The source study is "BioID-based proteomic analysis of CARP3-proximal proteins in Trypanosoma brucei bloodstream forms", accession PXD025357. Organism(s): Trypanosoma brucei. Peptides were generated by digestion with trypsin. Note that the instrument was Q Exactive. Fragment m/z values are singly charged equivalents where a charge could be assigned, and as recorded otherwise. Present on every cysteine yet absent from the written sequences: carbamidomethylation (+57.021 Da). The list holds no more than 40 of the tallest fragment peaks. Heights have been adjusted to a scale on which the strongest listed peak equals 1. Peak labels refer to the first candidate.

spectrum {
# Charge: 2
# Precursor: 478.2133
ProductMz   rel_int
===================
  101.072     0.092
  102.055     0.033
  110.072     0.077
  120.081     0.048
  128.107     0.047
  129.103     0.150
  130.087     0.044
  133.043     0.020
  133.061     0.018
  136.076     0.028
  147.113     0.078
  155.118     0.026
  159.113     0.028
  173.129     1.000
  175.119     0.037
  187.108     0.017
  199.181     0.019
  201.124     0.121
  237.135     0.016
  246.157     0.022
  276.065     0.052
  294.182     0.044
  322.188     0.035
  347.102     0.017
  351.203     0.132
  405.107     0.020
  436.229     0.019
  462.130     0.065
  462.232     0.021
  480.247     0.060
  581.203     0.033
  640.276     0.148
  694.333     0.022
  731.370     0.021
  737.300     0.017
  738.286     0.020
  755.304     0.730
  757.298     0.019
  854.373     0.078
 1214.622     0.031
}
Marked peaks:
mz,ion
147.11,y1
294.18,y2
351.20,y3
480.25,y4
640.28,y5
755.30,y6
854.37,y7
201.12,b2
129.10,y1-H2O
130.09,y1-NH3
462.23,y4-H2O
737.30,y6-H2O
173.13,a2
276.07,int DC
347.10,int CEG
405.11,int DCE
462.13,int DCEG
102.06,imm(E)
120.08,imm(F)
133.04,imm(C(cam))
Candidate sequences:
1. TVDCEGFK - 0.99
Modifications: only the fixed ones | Chemical formula: C40H62N10O15S | Calculated monoisotopic mass: 954.4117 Da | Precursor mass error: +0.4 ppm | Intensity explained: 82% | Cleavages seen: 7 of 7 | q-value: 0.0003 | From protein: ADP-ribosylation factor-like protein 3 (Tb03.25B21.123, Q57XJ5) | Residues the ladder does not order: none